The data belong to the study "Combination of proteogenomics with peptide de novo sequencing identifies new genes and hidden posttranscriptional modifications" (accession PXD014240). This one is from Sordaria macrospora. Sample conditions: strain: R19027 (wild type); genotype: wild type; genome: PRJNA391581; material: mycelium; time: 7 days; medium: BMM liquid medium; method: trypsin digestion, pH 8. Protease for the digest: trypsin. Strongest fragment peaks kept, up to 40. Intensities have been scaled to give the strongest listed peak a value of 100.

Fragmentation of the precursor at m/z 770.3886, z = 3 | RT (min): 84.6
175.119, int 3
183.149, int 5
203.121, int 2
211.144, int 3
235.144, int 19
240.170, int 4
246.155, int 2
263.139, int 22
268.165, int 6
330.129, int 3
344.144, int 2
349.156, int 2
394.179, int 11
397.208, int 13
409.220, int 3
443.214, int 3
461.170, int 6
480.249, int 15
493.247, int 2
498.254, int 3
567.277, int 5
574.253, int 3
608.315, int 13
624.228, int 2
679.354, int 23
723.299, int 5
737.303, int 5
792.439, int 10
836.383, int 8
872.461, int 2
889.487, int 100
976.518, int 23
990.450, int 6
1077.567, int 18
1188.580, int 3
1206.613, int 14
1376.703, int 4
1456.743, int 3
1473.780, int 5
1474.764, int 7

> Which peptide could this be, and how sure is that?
{"VYMVDDIPGIETSPLAQAYAR": "99%"}

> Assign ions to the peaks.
[(175.119, "y1"), (183.149, "IP-CO internal"), (211.144, "IP internal"), (235.144, "a2"), (246.155, "y2"), (263.139, "b2"), (268.165, "IPG internal"), (330.129, "VDD internal"), (344.144, "DDI internal"), (394.179, "b3"), (397.208, "PGIE internal"), (409.220, "y3"), (443.214, "VDDI internal"), (461.170, "MVDD internal"), (480.249, "y4"), (493.247, "b4"), (498.254, "PGIET internal"), (608.315, "y5"), (679.354, "y6"), (723.299, "b6"), (792.439, "y7"), (836.383, "b7"), (872.461, "y8-NH3"), (889.487, "y8"), (976.518, "y9"), (990.450, "b9"), (1077.567, "y10"), (1206.613, "y11"), (1376.703, "y13"), (1456.743, "y14-NH3"), (1473.780, "y14")]

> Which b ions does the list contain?
b2, b3, b4, b6, b7 and b9.

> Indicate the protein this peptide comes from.
MGS-like domain-containing protein (SMACR_05730, A0A8S8ZBR0), residues 285 to 305.